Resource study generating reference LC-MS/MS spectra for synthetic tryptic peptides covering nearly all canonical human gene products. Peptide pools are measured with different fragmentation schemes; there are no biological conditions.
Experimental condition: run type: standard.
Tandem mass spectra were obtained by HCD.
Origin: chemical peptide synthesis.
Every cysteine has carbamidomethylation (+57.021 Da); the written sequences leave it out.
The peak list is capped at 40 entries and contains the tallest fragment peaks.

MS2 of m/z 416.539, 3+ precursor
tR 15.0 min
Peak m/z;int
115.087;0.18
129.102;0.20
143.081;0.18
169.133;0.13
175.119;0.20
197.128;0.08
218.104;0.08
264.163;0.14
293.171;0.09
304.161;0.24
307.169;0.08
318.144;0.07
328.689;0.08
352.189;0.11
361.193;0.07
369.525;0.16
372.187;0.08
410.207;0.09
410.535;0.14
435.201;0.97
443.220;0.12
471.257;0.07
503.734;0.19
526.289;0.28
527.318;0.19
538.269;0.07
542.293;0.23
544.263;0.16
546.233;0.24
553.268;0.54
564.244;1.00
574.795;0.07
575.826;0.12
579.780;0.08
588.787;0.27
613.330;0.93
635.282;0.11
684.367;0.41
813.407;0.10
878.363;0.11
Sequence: AAVKGDAAEMER
Confidence: 99%
Also possible: none
Modifications: none
Calculated mass: 1246.5976 Da
Share of listed intensity explained: 76%
Measured neutral mass: 1246.595 Da
Order not fixed by the main ion series: G5-D6
Explained peaks: a2 115.087 | b2 143.081 | y1 175.119 | y3++ 218.104 | y2 304.161 | b7++ 307.169 | y5++ 318.144 | KGDA internal 372.187 | prec-H2O+++ 410.535 | y3 435.201 | y9++ 503.734 | b6 542.293 | y10-H2O++ 544.263 | y4-H2O 546.233 | y10++ 553.268 | y4 564.244 | y11-H2O++ 579.780 | y11++ 588.787 | b7 613.330 | y5 635.282 | b8 684.367 | b9 813.407 | y8 878.363